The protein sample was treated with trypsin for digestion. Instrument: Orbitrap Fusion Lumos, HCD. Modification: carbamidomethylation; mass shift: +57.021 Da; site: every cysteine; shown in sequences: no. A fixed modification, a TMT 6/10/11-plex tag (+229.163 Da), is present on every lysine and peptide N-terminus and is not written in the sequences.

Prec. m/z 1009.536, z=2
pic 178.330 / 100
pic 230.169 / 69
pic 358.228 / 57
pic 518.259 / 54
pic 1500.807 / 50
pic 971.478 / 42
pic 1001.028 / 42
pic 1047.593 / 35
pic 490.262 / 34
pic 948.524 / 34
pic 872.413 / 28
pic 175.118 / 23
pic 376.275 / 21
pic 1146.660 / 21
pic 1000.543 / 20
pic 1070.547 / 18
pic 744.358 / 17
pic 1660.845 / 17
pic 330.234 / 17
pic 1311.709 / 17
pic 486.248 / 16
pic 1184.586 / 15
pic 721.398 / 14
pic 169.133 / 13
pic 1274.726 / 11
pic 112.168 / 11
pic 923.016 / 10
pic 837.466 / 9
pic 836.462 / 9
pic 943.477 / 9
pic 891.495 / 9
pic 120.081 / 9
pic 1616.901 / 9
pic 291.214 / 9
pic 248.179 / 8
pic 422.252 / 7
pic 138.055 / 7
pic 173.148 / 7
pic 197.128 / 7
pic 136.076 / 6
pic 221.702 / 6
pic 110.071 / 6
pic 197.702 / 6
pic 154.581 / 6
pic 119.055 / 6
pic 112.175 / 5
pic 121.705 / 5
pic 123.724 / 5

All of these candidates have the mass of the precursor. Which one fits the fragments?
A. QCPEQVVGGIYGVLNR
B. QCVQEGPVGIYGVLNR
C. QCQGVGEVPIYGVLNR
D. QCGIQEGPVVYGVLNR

Option: A; peptide: QCPEQVVGGIYGVLNR. Matched b and y ions by option: 16 for A, 8 for B, 7 for C and 6 for D.

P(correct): 99%
Fragment assignments: 230.169 tag ion, 358.228 b1, 518.259 b2, 1500.807 y14, 971.478 b6, 1001.028 p-NH3++, 1047.593 y10, 490.262 a2, 948.524 y9, 872.413 b5, 175.118 y1, 1146.660 y11, 1070.547 b7, 744.358 b4, 1660.845 y15, 330.234 a1, 1184.586 b9, 721.398 y6, 1274.726 y12, 891.495 y8, 136.076 imm(Y)